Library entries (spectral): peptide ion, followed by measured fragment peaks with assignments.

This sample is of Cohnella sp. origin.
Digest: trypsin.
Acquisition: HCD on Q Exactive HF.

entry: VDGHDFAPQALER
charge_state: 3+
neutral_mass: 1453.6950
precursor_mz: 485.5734
mz: [101.072, 102.056, 110.072, 112.087, 115.087, 116.071, 120.081, 123.989, 128.107, 129.103, 130.087, 134.993, 136.076, 143.119, 147.113, 151.996, 155.082, 157.134, 160.043, 167.118, 169.097, 171.113, 173.093, 173.129, 174.056, 175.120, 178.054, 183.113, 185.165, 187.109, 187.145, 195.114, 197.092, 197.129, 199.181, 200.140, 201.089, 201.124, 204.134, 210.026, 210.087, 211.144, 215.140, 216.663, 226.120, 229.118, 243.135, 246.940, 249.160, 273.970, 277.156, 303.497, 303.538, 304.162, 310.115, 322.145, 338.183, 343.162, 348.688, 351.206, 357.202, 357.663, 380.553, 400.227, 417.248, 418.245, 425.143, 437.253, 476.254, 488.285, 524.214, 529.347, 550.336, 561.316, 570.328, 572.202, 599.317, 616.344, 637.317, 643.246, 662.333, 664.379, 671.282, 677.392, 678.357, 680.326, 691.404, 692.406, 693.405, 701.400, 702.403, 713.400, 742.316, 743.307, 755.432, 760.434, 761.419, 770.489, 779.407, 799.444]
intensity: [4, 4, 17, 3, 11, 3, 13, 18, 5, 23, 8, 5, 30, 5, 12, 14, 4, 6, 4, 3, 6, 5, 6, 8, 4, 27, 9, 5, 4, 4, 3, 3, 4, 5, 3, 4, 6, 15, 4, 100, 3, 3, 5, 3, 12, 9, 3, 4, 23, 23, 4, 4, 3, 6, 3, 7, 6, 6, 10, 4, 17, 3, 3, 10, 11, 3, 3, 13, 5, 32, 5, 3, 4, 4, 5, 3, 11, 14, 3, 10, 5, 17, 6, 3, 5, 4, 6, 15, 21, 4, 4, 14, 25, 6, 4, 3, 3, 4, 13, 4]
assignment: ["immonium Q", "immonium E", "immonium H", "immonium R-NH3", null, null, "immonium F", null, null, null, null, null, null, null, null, null, null, null, null, null, null, null, null, null, null, "y1", null, null, null, "a2", null, null, "b2-H2O", null, null, null, null, null, null, null, null, null, null, null, null, null, null, null, null, null, null, null, null, "y2", "internal-DGH", null, null, null, "y6-NH3++", null, "y6++", null, null, null, "y3", null, "internal-DGHD", null, null, "y4", "b5", null, null, null, null, null, "y5-NH3", "y5", null, null, null, null, "b6", null, null, null, null, null, null, null, null, "y6", "b7", null, null, null, null, null, null, null]
Match probability: 99%